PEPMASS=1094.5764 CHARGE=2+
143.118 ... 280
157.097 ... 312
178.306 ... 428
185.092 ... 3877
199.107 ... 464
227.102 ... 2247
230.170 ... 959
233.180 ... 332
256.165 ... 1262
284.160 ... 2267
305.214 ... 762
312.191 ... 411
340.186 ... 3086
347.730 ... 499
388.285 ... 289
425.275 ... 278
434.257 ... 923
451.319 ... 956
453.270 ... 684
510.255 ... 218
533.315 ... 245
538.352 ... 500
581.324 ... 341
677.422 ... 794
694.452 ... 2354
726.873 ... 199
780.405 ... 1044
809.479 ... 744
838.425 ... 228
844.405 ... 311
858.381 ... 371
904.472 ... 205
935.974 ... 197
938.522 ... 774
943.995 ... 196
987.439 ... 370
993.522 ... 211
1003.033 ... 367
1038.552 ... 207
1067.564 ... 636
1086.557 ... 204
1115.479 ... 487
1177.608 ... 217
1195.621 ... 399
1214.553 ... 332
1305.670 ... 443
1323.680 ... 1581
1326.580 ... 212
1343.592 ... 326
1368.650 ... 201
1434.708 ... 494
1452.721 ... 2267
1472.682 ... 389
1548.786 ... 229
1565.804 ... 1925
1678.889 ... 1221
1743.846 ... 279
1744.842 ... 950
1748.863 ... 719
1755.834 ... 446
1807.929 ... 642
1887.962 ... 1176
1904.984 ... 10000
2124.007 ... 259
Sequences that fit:
1. [Acetyl]-AAVPELLEQQEEDRSK[TMTpro] [high, 99%]
Mods: acetylation on the N-terminus and a TMTpro tag on K16
Molecular formula: C87[13C]7H155N23[15N]2O34
Precursor mass error: +1.8 ppm
Intensity explained: 77%
Cleavages seen: 14 of 15
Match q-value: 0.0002
From protein: Sorting nexin-5 (Snx5, Q9D8U8)
Protein positions: 2-17
Protein's organism: Mus musculus
Neutral mass: 2187.138 Da
Matched peaks:
ion	m/z
y1	451.319
y2	538.352
y3	694.452
y4	809.479
y5	938.522
y6	1067.564
y7	1195.621
y8	1323.680
y9	1452.721
y10	1565.804
y11	1678.889
y12	1807.929
y12++	904.472
y13	1904.984
b2	185.092
b3	284.160
b5	510.255
b9	993.522
y3-NH3	677.422
y7-H2O	1177.608
y8-H2O	1305.670
y9-H2O	1434.708
y10-NH3	1548.786
y13-NH3	1887.962
y13-H2O++	943.995
a2	157.097
a3	256.165
int(PE-CO)	199.107
int(PE)	227.102
int(PEL)	340.186
int(PELL)	453.270
intact tag	305.214

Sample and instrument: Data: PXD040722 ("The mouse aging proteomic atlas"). The biological material was derived from Mus musculus. Experimental condition: strain: C57BL/6J; genotype: wild type; mixed in run: ages 6, 15, 24 and 30 months. Protease used: trypsin. Instrument for these spectra: Orbitrap Fusion Lumos.